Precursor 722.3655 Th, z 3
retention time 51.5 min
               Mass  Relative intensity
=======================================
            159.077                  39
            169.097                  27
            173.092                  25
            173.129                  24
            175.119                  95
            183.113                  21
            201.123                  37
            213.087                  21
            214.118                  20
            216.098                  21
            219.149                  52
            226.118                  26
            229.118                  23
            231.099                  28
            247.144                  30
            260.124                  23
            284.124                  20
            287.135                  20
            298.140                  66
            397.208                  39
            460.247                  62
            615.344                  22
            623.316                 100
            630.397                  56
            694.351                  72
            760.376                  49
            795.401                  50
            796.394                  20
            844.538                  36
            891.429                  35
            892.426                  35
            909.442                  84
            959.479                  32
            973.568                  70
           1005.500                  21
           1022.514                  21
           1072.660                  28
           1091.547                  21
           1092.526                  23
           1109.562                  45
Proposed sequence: TGTPAEVATEVSLNTAYGVER
Posterior probability: 99%
Alternatives: none in contention
Modifications: none; Formula: C92H149N25O35; Theoretical neutral mass: 2164.0648 Da; Error: +4.6 ppm; Explained intensity: 70%; Bond coverage: 9 of 20; Observed mass: 2164.075 Da; Order not fixed by the main ion series: T1-G2, P4-V11, S12-L13, G18-E20
Assignments:
m/z 175.12: y1 +R
m/z 460.25: y4 +GVE
m/z 623.32: y5 +Y
m/z 694.35: y6 +A
m/z 795.40: y7 +T
m/z 909.44: y8 +N
m/z 1109.56: y10 +SL
m/z 159.08: b2 +TG
m/z 260.12: b3 +T
m/z 287.14: y2-NH3
m/z 891.43: y8-H2O
m/z 1005.50: y9-NH3
m/z 1091.55: y10-H2O
m/z 1092.53: y10-NH3
m/z 796.39: y15-NH3++
m/z 169.10: internal PA
m/z 173.09: internal AT
m/z 173.13: internal SL-CO
m/z 183.11: internal SL-H2O
m/z 201.12: internal SL
m/z 213.09: internal TE-H2O
m/z 216.10: internal NT
m/z 229.12: internal EV
m/z 231.10: internal TE
m/z 298.14: internal PAE
m/z 397.21: internal PAEV
m/z 892.43: y8-H2O 13C

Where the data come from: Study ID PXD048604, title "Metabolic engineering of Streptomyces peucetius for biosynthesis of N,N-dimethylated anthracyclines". Taxonomy: Streptomyces peucetius subsp. caesius. Enzyme used for proteolysis: trypsin. The mass spectrometer used was Q Exactive HF, with HCD as the fragmentation method.